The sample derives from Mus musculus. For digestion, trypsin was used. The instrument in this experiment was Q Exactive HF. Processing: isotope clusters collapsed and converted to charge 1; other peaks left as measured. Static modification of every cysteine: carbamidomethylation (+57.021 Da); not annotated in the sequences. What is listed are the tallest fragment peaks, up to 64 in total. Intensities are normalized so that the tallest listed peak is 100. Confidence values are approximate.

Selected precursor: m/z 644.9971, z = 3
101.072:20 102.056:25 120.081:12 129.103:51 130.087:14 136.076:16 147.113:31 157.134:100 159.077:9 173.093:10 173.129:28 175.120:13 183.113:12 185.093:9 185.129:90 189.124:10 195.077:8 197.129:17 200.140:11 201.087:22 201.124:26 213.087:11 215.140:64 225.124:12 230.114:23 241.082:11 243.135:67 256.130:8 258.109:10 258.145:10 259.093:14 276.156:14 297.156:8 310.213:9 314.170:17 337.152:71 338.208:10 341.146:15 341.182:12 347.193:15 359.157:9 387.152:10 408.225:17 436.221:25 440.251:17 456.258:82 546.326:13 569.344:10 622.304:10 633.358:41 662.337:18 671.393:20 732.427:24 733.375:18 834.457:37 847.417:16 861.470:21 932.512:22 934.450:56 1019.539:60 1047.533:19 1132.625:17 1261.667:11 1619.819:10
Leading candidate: LAETQEEISAEVSAKAEK
Conf.: 99%
Competing matches: none
Chemical formula: C81H137N21O33
Calculated mass: 1931.9688 Da
Precursor mass error: +0.4 ppm
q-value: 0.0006
Source protein: Putative RNA-binding protein Luc7-like 1 (Luc7l, Q9CYI4)
Residues: 108-125
Annotation: 157.13 is a2 | 185.13 is b2 | 1019.54 is y10 | 129.10 is y1-H2O | 633.36 is y6 | 147.11 is y1 | 102.06 is imm E | 732.43 is y7 | 932.51 is y9 | 861.47 is y8 | 101.07 is imm Q | 1132.63 is y11 | 314.17 is b3 | 347.19 is y3 | 341.15 is internal-ETQ-H2O | 130.09 is y1-NH3 | 276.16 is y2 | 546.33 is y5 | 1261.67 is y12 | 1619.82 is y15 | 258.15 is y2-H2O | 387.15 is internal-QEE | 359.16 is internal-ETQ